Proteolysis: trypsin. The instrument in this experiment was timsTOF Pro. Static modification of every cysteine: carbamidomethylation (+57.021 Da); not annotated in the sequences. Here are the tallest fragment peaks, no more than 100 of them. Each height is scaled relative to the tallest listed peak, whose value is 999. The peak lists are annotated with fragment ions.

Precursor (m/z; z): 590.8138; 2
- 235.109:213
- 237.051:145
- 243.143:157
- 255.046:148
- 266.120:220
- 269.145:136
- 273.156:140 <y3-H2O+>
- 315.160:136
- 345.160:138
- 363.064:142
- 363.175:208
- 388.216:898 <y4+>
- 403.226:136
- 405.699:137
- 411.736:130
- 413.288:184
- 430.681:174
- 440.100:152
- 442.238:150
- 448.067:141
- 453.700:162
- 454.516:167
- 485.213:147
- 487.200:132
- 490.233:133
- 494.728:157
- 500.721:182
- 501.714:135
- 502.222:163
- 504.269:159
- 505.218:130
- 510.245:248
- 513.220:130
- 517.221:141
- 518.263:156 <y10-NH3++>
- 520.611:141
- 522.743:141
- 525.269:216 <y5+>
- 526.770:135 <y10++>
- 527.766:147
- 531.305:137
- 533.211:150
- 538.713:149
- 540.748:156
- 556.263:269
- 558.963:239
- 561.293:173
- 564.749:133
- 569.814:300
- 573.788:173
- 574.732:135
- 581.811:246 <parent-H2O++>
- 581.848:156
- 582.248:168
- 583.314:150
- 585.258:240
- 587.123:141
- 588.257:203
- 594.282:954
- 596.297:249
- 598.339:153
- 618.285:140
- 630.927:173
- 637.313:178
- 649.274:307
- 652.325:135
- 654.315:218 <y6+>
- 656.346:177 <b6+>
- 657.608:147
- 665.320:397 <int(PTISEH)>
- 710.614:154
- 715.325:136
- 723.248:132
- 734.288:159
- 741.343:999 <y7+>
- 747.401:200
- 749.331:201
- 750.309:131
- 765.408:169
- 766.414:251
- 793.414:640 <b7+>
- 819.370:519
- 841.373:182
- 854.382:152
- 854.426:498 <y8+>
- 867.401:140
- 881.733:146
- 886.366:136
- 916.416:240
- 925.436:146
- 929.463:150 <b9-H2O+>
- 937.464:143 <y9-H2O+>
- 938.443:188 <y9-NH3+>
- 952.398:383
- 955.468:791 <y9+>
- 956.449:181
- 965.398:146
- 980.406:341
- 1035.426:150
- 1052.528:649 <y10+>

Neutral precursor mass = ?
1179.613 Da, i.e. (m/z − 1.00728) × 2.

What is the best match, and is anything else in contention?
KPTISEHPGSK
Conf.: confident

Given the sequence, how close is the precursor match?
The theoretical value, m/z 590.8197, yields a relative error of -9.9 ppm.

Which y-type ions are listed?
y4, y5, y6, y7, y8, y9 and y10.

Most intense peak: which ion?
The ion observed at m/z 741.343 is y7+. It represents the last 7 residues (SEHPGSK), charge 1+.

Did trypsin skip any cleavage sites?
Missed sites: 0.